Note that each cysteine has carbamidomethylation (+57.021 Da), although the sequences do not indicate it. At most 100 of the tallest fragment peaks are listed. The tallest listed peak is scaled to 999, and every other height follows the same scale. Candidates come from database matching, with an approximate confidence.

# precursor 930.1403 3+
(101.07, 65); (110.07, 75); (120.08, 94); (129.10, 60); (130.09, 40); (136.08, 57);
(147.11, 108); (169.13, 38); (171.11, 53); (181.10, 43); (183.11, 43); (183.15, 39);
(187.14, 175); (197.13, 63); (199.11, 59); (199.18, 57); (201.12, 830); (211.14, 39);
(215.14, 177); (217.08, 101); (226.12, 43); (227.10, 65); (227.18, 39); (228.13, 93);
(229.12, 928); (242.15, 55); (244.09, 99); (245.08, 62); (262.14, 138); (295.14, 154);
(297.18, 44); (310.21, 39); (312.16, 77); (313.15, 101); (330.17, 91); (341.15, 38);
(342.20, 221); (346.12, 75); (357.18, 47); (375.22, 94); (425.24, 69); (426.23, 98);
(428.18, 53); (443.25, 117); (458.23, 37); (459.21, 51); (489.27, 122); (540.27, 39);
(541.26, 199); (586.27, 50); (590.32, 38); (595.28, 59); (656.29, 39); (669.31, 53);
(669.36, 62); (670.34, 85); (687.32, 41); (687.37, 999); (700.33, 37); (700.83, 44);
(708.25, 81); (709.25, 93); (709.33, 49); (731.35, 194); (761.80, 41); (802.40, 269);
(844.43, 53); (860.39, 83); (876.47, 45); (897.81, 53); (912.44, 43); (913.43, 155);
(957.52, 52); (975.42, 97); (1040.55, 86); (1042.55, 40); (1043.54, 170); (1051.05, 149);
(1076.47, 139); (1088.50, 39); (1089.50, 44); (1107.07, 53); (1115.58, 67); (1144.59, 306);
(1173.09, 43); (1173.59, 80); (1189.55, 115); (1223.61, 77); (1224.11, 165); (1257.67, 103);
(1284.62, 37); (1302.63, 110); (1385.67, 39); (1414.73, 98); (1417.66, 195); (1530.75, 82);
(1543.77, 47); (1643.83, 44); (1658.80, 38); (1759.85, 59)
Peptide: DLLTDEPFSRQDIITLQDPTNLDK as its M+1 isotope
Match probability: 0.90
PTMs: none | Chemical formula: C121H195N31O44 | Cleavages seen: 17 of 23 | From protein: RING-type E3 ubiquitin-protein ligase PPIL2 (PPIL2, Q13356) | Position in protein: 143-166 | Measured neutral mass: 2787.399 Da (M+1 peak) | Order not fixed by the main ion series: D1-L2, P7-Q11, L16-Q17
What each peak is: 101.07: immonium Q, 120.08: immonium F, 129.10: y1-H2O, 130.09: y1-NH3, 147.11: y1, 171.11: int(PT-CO), 181.10: int(PT-H2O), 187.14: int(LT-CO), 197.13: int(LT-H2O), 199.11: int(PT), 199.18: int(LL-CO), 201.12: a2, 215.14: int(LT), 217.08: int(TD), 227.10: int(EP), 227.18: int(LL), 228.13: int(NL), 229.12: b2, 242.15: int(LQ), 244.09: int(QD), 245.08: int(DE), 262.14: y2, 295.14: int(PTN-H2O), 312.16: int(LTD-H2O), 313.15: int(PTN), 330.17: int(LTD), 341.15: int(QDP), 342.20: b3, 346.12: int(TDE), 357.18: int(QDI), 375.22: y3, 425.24: b4-H2O, 426.23: int(PTNL), 428.18: int(DPTN), 443.25: b4, 458.23: int(TLQD), 459.21: int(LTDE), 489.27: y4, 540.27: b5-H2O, 541.26: int(PTNLD), 590.32: y5, 669.31: b6-H2O, 669.36: y6-H2O, 670.34: y6-NH3, 687.32: b6, 687.37: y6, 700.33: b12-H2O++, 700.83: b12-H2O++ M+1, 709.33: b12++, 731.35: int(PFSRQD), 802.40: y7, 876.47: y15-H2O++, 912.44: y8-H2O, 913.43: b8-H2O, 1042.55: y18-NH3++, 1043.54: y9, 1051.05: y18++, 1107.07: y19-NH3++, 1115.58: y19++, 1144.59: y10, 1173.09: y20++, 1173.59: y20++ M+1, 1223.61: y21++, 1224.11: y21++ M+1, 1257.67: y11, 1284.62: b11-H2O, 1302.63: b11, 1417.66: b12, 1530.75: b13, 1643.83: b14

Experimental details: The sample was taken from Homo sapiens. Sample conditions: material: T lymphocyte nuclei; extract: TiO2 phosphopeptide enrichment; silac mix: resting vs IL-2 stimulated 5 min. The sample was digested using trypsin. Fragmentation: HCD.